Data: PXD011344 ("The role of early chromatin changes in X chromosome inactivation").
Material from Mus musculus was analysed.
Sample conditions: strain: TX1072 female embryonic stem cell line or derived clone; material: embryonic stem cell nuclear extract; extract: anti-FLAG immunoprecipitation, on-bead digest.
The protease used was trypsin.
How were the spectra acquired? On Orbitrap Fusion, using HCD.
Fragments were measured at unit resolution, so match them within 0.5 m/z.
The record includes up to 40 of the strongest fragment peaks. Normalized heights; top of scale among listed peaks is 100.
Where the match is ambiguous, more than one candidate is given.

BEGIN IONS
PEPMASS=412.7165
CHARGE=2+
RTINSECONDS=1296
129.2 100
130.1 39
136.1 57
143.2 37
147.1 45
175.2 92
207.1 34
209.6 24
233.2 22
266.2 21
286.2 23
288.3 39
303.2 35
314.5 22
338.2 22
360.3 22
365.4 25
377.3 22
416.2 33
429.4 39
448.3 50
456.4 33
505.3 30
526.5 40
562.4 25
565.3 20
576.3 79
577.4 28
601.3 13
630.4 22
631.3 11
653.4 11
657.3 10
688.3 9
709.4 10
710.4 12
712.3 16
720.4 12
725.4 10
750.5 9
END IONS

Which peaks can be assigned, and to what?
175.2 y1
448.3 y4
562.4 y5
725.4 y6
360.3 b3-NH3 or y3-NH3
377.3 y3 or b3
136.1 immonium Y

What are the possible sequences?
VYNATTR, 99%